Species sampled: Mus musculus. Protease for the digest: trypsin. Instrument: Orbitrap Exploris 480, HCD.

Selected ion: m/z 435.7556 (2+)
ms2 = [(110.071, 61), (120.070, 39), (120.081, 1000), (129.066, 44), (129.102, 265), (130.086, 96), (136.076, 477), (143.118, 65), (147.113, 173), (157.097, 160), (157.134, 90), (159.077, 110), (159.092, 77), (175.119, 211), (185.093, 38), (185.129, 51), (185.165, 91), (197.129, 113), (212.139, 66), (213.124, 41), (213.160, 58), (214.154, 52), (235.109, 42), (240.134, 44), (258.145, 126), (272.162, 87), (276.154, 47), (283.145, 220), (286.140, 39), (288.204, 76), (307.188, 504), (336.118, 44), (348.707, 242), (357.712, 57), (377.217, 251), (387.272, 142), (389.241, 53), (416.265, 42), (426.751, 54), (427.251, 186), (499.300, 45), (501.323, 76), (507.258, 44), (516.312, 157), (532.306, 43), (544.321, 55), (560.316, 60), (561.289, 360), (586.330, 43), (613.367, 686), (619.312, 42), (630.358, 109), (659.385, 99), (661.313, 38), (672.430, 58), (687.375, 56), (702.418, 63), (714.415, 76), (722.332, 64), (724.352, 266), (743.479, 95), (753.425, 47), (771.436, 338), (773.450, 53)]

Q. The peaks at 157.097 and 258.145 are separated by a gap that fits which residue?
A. The spacing comes out at 101.048. That corresponds to threonine (T), residue mass 101.048.

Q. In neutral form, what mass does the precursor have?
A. (m/z − 1.00728) × 2 = 869.497 Da.

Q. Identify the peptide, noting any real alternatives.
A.
1) VGTPEVLR: 99%

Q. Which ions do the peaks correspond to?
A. a2 129.10; b2 157.10; y1 175.12; b3-H2O 240.13; b3 258.15; y2 288.20; y5^2+ 307.19; y6-H2O^2+ 348.71; y6^2+ 357.71; y7-H2O^2+ 377.22; y3 387.27; p-H2O^2+ 426.75; y4 516.31; y5 613.37; y6 714.42; y7-H2O 753.43; y7 771.44

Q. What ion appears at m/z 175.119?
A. That peak, m/z 175.119, is y1: the last residue (R), charge 1+.

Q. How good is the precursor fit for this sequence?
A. Error -0.5 ppm vs. calculated m/z 435.7558.

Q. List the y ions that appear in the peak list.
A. y1, y2, y3, y4, y5, y6 and y7.